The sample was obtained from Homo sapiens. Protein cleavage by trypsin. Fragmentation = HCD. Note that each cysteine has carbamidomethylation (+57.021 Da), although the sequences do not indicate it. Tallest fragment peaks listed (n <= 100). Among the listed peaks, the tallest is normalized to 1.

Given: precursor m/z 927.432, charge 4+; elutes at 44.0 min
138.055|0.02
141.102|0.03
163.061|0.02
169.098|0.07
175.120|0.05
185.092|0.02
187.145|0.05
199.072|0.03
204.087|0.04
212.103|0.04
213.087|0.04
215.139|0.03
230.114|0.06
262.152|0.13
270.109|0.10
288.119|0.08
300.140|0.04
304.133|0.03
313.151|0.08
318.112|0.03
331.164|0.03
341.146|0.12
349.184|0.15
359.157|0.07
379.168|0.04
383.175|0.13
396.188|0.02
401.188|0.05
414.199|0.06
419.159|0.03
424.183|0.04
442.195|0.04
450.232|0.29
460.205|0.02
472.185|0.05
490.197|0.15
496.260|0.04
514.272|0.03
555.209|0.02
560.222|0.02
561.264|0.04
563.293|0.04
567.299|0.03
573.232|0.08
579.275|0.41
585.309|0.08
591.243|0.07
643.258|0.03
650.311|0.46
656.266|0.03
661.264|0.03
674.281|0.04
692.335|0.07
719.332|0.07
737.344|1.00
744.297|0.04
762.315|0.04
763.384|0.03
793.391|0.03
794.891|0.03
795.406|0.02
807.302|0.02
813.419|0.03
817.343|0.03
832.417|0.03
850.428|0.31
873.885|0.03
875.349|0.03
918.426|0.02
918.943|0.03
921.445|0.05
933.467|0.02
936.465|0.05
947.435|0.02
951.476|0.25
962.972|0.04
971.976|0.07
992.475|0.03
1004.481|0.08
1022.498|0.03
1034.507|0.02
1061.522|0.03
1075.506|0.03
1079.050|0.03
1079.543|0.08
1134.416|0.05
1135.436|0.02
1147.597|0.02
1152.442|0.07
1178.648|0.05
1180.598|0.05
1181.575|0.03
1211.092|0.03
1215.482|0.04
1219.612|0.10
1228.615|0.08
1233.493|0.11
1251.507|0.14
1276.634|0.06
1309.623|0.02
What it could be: {"ADTAMTTDDTEVPAM[Oxidation]TLAPGHAALETQTLSAETSSR": "likely, 75%", "ADTAMTTDDTEVPAMTLAPGH[Oxidation]AALETQTLSAETSSR": "unlikely, 15%", "ADTAMTTDDTEVPAMTLAP[Oxidation]GHAALETQTLSAETSSR": "unlikely, 10%"}
These differ only in where the modification sits.
Protein: Mucin-20 (MUC20, Q8N307); Location: 32-67; Protein's organism: Homo sapiens
Peaks accounted for (top candidate): y7 (737.344) | y6 (650.311) | y5 (579.275) | y8 (850.428) | y4 (450.232) | y9 (951.476) | y3 (349.184) | b5 (490.197) | b12 (1251.507) | y2 (262.152) | b4-18 (341.146) | b12-18 (1233.493) | y24-18^2 (1219.612) | b3-18 (270.109) | y10 (1079.543) | b6-18 (573.232) | y24^2 (1228.615) | b3 (288.119) | internal-PA (169.098) | b6 (591.243) | b4 (359.157) | y7-18 (719.332) | b11 (1152.442) | internal-TQ (230.114) | b5-18 (472.185) | y1 (175.120) | internal-TL-28 (187.145) | b7-18 (674.281) | y5-18 (561.264) | internal-TQ-18 (212.103) | y10-18 (1061.522) | internal-PA-28 (141.102) | a4 (331.164) | internal-TL (215.139) | y8-18 (832.417) | internal-TAM (304.133) | y22^3 (763.384) | internal-DTAM (419.159) | y9-18 (933.467) | y12 (1309.623) | internal-ETQT (460.205)